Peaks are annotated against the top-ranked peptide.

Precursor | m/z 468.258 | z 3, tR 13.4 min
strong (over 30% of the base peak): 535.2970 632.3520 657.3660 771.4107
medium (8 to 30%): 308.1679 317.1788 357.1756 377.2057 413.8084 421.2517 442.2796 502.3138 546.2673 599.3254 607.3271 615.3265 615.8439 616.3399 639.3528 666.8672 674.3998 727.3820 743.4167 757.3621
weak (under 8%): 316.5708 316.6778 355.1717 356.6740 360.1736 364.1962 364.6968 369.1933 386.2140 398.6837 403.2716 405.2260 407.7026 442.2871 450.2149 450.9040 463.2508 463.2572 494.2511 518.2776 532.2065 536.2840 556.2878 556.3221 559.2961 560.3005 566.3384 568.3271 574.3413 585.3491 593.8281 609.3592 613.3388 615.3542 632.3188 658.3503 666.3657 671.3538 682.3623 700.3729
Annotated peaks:
ion	m/z
y5-NH3²⁺	308.1679
y5²⁺	316.6778
b7-H2O²⁺	377.2057
b7²⁺	386.2140
y3	421.2517
b4	442.2796
y4-NH3	518.2776
y4	535.2970
b10-H2O²⁺	556.2878
b5	556.3221
y9²⁺	559.2961
y10-NH3²⁺	607.3271
y5-NH3	615.3265
y10²⁺	615.8439
y10²⁺ iso1	616.3399
y5	632.3520
b6-H2O	639.3528
b6	657.3660
y11²⁺	666.3657
a7	743.4167
b7	771.4107
What it could be:
1) ATLRNTNPNFVR | confident
Modified residues: none; Formula: C60H99N21O18; Monoisotopic mass: 1401.7477 Da; Intensity explained: 57%; Bond coverage: 9 of 11; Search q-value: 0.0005; Measured neutral mass: 1401.752 Da

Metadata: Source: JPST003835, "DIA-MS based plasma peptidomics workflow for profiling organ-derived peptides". Sampled organism(s): Mus musculus. Experimental condition: material: liver; extract: endogenous peptide extract. The experiment did not involve protease digestion of the sample. The instrument in this experiment was timsTOF HT.